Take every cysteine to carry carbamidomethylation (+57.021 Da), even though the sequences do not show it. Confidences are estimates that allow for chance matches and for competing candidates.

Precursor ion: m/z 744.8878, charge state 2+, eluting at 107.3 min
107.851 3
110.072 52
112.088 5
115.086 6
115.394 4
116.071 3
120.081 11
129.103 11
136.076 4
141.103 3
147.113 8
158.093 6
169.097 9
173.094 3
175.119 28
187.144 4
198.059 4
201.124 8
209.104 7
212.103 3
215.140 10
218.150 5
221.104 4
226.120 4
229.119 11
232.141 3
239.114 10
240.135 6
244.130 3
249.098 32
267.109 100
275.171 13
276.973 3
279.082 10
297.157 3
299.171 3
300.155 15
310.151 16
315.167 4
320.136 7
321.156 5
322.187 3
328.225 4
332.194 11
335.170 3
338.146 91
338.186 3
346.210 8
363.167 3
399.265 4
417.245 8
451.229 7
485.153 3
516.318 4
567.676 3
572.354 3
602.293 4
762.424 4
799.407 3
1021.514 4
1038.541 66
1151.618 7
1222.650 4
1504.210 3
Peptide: [+42.0106]-SHAIPAATGGFVYR
Est. probability: 90%
Chemical formula: C68H101N19O19
Calculated mass: 1487.7521 Da
Precursor mass error: +6.0 ppm
Bonds covered: 6 of 13
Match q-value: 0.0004
From protein: Uncharacterized protein (CHLRE_09g415650v5, A0A2K3DFZ1)
Location: 2-15
Protein's organism: Chlamydomonas reinhardtii
Order not shown by the fragments: S1-H2, P5-A7, T8-V12
Ions assigned:
  267.109 b2
  338.146 b3
  1038.541 y10
  110.072 imm. H
  249.098 b2-H2O
  175.119 y1
  310.151 a3
  120.081 imm. F
  239.114 a2
  169.097 internal PA
  209.104 internal HA
  1151.618 y11
  320.136 b3-H2O
  451.229 b4
  240.135 internal PAA
  158.093 y1-NH3
  112.088 imm. R-NH3
  321.156 y2-NH3
  136.076 imm. Y
  226.120 internal AAT-H2O
  1222.650 y12
  1021.514 y10-NH3
  799.407 y7
  173.094 internal AT
  141.103 internal PA-CO
  363.167 internal TGGF
  244.130 internal AAT
  338.186 y2
  322.187 internal HAI

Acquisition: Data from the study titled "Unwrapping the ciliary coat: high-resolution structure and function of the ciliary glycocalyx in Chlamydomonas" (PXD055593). Taxonomy: Chlamydomonas reinhardtii. The sample: strain: M32; genotype: wild type; material: isolated cilia. Enzyme: trypsin. Fragmentation: HCD; instrument: Q Exactive HF.